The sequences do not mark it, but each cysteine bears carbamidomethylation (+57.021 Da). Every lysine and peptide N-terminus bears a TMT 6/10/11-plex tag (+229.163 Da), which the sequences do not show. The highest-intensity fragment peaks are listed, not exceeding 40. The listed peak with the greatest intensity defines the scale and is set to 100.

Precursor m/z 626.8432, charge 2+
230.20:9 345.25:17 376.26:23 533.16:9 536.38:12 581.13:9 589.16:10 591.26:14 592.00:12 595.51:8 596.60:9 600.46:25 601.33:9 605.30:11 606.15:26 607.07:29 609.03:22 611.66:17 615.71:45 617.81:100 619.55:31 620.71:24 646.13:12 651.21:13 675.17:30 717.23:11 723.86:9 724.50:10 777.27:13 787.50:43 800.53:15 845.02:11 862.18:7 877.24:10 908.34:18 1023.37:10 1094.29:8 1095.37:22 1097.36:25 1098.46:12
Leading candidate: DMGLACK, probability 99%
Modified residues: only the fixed ones
Elemental formula: C47[13C]8H95N11[15N]2O15S2
Matched intensity: 35%
Protein: Cytochrome c oxidase assembly factor 7 (Coa7, Q921H9)
Taxon: Mus musculus
Residues whose order the peaks leave open: none
Fragment annotation: 345.25 b1 | 376.26 y1 | 533.16 b3 | 536.38 y2 | 589.16 y3-H2O | 607.07 y3 | 617.81 precursor-H2O++ | 646.13 b4 | 717.23 b5 | 777.27 y5 | 877.24 b6 | 908.34 y6

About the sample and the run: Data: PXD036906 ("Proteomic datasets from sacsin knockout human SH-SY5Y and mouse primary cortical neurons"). Material from Mus musculus was analysed. Proteolysis: trypsin. Fragmentation = CID. The fragment scans are low resolution (about ±0.5 m/z).